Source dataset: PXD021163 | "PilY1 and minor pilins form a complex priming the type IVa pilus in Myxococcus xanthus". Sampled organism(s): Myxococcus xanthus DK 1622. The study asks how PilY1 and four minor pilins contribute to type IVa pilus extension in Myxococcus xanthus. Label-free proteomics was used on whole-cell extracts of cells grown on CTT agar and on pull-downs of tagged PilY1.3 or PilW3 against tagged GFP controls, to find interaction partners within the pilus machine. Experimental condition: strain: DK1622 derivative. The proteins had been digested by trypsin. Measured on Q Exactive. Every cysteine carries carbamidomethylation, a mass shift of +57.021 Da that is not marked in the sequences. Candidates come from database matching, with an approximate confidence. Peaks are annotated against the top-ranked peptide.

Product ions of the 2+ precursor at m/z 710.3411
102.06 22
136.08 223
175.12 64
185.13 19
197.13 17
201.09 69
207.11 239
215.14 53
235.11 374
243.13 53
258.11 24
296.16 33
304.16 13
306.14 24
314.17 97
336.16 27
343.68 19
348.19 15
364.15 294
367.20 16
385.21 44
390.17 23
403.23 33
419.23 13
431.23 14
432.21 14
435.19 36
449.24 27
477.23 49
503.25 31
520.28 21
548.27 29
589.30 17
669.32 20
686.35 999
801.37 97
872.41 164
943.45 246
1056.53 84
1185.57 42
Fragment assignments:
ion	m/z
y1+ +R	175.12
y2+ +E	304.16
y3+ +V	403.23
y5+ +GE	589.30
y6+ +P	686.35
y6++	343.68
y7+ +D	801.37
y8+ +A	872.41
y9+ +A	943.45
y10+ +L	1056.53
y11+ +E	1185.57
b2+ +YA	235.11
b3+ +E	364.15
b4+ +L	477.23
b5+ +A	548.27
y6-NH3+	669.32
a2+	207.11
a3+	336.16
a4+	449.24
a5+	520.28
LA internal	185.13
AE internal	201.09
EL-CO internal	215.14
EL internal	243.13
AAD internal	258.11
AEL-H2O internal	296.16
AEL internal	314.17
AELA internal	385.21
imm. E	102.06
imm. Y	136.08
Candidate: YAELAADPGEVER, probability 99%
PTMs: none
Molecular formula: C61H94N16O23
Error: -0.1 ppm
Cleavages seen: 10 of 12
Protein: Tryptophan--tRNA ligase (trpS, Q1D5P9)
Residues: 308-320
Measured neutral mass: 1418.668 Da